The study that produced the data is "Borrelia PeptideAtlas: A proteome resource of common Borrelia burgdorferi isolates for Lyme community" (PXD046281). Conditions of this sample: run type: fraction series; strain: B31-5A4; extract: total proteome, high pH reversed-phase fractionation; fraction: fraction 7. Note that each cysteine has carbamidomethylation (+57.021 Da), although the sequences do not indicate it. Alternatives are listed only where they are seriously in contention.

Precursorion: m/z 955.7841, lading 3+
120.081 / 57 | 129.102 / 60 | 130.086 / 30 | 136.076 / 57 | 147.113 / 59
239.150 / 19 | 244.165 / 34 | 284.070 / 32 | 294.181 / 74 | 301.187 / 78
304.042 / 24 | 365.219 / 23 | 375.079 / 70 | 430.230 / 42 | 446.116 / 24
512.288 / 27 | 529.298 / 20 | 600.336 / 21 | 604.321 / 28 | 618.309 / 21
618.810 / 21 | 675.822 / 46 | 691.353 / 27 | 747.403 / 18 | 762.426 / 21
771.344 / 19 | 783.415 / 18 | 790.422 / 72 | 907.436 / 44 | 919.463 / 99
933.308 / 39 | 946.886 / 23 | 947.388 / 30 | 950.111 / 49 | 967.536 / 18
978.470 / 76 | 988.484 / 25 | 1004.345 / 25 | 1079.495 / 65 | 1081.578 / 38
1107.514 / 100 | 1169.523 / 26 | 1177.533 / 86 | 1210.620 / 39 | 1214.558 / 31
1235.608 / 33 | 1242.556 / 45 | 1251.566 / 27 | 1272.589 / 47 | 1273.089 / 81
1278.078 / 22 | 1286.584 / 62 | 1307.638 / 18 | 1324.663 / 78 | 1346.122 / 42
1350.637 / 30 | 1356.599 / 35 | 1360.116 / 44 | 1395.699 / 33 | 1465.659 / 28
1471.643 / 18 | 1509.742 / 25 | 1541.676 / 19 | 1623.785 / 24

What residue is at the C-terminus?
Lysine (K)

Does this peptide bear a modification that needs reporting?
No, there is none to report.

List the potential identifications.
VRGQYSVECYNNANENALRDFAFK, probability 0.99

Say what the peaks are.
120.081: b2-NH3^2, 129.102: y1-H2O, 130.086: y1-NH3, 136.076: imm(Y), 147.113: y1, 239.150: b2-NH3, 294.181: y2, 365.219: y3, 512.288: y4, 604.321: b5, 691.353: b6, 762.426: a7, 771.344: b13^2, 783.415: y6, 790.422: b7, 919.463: b8, 950.111: parent-NH3^3, 967.536: y8, 1079.495: b9, 1081.578: y9, 1177.533: b20^2, 1210.620: y10, 1214.558: a10, 1242.556: b10, 1278.078: b22-NH3^2, 1286.584: b22^2, 1307.638: y11-NH3, 1324.663: y11, 1356.599: b11, 1360.116: b23^2, 1395.699: y12, 1509.742: y13, 1541.676: b13, 1623.785: y14

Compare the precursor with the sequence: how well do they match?
Theory gives m/z 955.7840; the error is then +0.2 ppm.

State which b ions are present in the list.
b5, b6, b7, b8, b9, b10, b11, b13, b20, b22 and b23.

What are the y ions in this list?
y1, y2, y3, y4, y6, y8, y9, y10, y11, y12, y13 and y14.

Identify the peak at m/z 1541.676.
The peak at m/z 1541.676 is assigned to b13, which represents the first 13 residues (VRGQYSVECYNNA), charge 1+.